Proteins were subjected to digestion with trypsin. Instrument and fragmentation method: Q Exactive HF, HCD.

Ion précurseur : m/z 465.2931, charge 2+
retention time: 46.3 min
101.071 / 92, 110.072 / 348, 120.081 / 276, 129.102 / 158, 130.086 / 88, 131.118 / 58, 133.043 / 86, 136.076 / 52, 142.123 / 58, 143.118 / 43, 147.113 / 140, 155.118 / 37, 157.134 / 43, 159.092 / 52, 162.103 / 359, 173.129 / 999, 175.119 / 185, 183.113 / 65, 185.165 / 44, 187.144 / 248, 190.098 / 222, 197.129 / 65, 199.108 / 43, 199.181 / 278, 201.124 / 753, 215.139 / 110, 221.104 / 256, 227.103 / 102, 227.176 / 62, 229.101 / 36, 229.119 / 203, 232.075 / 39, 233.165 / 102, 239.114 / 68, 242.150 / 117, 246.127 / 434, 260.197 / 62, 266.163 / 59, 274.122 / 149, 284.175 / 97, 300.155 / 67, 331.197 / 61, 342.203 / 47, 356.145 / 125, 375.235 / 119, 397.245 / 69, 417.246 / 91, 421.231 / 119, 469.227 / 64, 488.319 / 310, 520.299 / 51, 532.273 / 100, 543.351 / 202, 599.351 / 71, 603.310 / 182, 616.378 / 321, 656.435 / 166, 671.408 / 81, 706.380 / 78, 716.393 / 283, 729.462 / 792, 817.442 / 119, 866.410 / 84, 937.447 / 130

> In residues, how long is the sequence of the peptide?
The peptide has 8 residues.

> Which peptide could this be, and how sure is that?
1. TVLQLSLR	0.99

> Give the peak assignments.
a2 173.129, y6 729.462, b2 201.124, y5 616.378, y4 488.319, y1 175.119, y3 375.235, immonium Q 101.071, y5-NH3 599.351, b2-H2O 183.113
Probably co-isolated: ILDIAC[Carbamidomethyl]WVHHK, charge 3, m/z 464.58; its peaks: y1 147.113, b2 227.176, b3 342.203, y3 421.231, y4 520.299, y5 706.380, y6 866.410, y7 937.447